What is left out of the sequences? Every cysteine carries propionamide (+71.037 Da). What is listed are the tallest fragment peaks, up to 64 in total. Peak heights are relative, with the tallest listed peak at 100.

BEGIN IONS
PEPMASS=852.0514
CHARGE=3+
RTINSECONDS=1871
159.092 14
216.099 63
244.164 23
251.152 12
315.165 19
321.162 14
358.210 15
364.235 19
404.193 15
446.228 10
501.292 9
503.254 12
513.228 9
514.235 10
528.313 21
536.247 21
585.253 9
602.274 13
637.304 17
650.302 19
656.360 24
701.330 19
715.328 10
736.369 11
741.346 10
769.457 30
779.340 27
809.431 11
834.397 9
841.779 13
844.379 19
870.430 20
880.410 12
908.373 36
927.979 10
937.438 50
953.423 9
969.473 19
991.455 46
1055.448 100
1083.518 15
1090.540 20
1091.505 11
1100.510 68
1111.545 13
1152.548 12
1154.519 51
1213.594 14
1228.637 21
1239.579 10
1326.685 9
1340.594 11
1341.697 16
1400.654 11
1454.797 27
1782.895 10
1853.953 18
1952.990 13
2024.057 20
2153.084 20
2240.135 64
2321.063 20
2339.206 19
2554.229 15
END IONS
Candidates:
  YDKFNTTVNMWVFEEM[Oxidation]VNDR: secure, 99%
Modifications: oxidation on M16
Formula: C113H164N28O36S2
Share of listed intensity explained: 32%
Stretches of unproven order: Y1-V8, N18-R20
Labelled peaks: imm W = 159.09, y(3) = 404.19, y(4) = 503.25, b(4)-H2O = 536.25, y(5) = 650.30, b(12)-H2O(2+) = 741.35, y(6) = 779.34, y(7)-CH4SO = 844.38, y(7) = 908.37, b(8) = 969.47, y(8)-CH4SO = 991.46, y(8) = 1055.45, b(9) = 1083.52, y(9) = 1154.52, y(10) = 1340.59, b(11) = 1400.65

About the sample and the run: Species: Dicentrarchus labrax. Experimental condition: run type: pooled QC. The proteins underwent trypsin digestion. The instrument used was TripleTOF 5600.